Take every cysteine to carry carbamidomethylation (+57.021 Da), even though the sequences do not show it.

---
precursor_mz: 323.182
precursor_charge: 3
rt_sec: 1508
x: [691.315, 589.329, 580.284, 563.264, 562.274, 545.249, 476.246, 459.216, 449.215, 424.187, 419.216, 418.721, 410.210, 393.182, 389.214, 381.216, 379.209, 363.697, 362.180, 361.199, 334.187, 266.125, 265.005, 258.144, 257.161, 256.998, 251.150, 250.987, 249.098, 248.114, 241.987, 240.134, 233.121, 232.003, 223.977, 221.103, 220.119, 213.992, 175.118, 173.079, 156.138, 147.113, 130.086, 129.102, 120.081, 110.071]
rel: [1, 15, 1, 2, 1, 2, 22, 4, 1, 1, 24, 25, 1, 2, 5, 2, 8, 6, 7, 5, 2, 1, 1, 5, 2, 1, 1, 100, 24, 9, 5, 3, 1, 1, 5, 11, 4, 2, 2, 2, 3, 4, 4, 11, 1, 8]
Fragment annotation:
  147.113 y1 +K
  389.214 y3 +NQ
  476.246 y4 +S
  589.329 y5 +I
  363.697 y6^2 +H
  379.209 b3 +LQH
  129.102 y1-H2O
  130.086 y1-NH3
  257.161 y2-H2O
  258.144 y2-NH3
  459.216 y4-NH3
  418.721 y7-H2O^2
  419.216 y7-NH3^2
  361.199 b3-H2O
  362.180 b3-NH3
  251.150 int HI
  266.125 int QH
  110.071 immonium H
First choice: LQHISNQK
Estimated probability: 0.99
Modified residues: none | Formula: C41H70N14O13 | Calculated mass: 966.5247 Da | Species: Homo sapiens | Measured neutral mass: 966.524 Da | Order not fixed by the main ion series: L1-Q2, N6-Q7

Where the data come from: Species of origin: Homo sapiens. The experiment used HCD for fragmentation.